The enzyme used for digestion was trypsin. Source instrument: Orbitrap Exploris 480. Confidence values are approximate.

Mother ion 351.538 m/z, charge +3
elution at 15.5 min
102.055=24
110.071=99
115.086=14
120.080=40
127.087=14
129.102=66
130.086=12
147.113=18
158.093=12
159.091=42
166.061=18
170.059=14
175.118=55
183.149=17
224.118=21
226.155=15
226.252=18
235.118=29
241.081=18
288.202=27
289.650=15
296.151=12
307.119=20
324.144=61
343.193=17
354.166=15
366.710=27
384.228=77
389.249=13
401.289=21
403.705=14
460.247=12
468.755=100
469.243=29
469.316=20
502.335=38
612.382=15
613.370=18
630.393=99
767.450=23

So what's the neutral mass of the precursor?
1051.592 Da, i.e. (m/z − 1.00728) × 3.

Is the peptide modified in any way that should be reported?
No.

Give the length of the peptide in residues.
A total of 8 residues.

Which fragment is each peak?
ion	m/z
y1 +R	175.118
y2 +L	288.202
y3 +L	401.289
y4 +T	502.335
y5 +Q	630.393
y6 +H	767.450
y6(2+)	384.228
y1-NH3	158.093
y5-H2O	612.382
y5-NH3	613.370
y7-NH3(2+)	468.755
internal-WH-CO	296.151
internal-WH	324.144
immonium H	110.071
immonium W	159.091

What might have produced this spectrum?
VWHQTLLR (0.99)

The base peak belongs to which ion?
m/z: 468.755 | Ion: y7-NH3(2+) | Description: the last 7 residues (WHQTLLR), charge 2+ after loss of ammonia

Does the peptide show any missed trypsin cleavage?
Missed sites: 0.

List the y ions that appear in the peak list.
y1, y2, y3, y4, y5 and y6.

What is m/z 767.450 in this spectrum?
Identity of m/z 767.450: y6 - the last 6 residues (HQTLLR), charge 1+.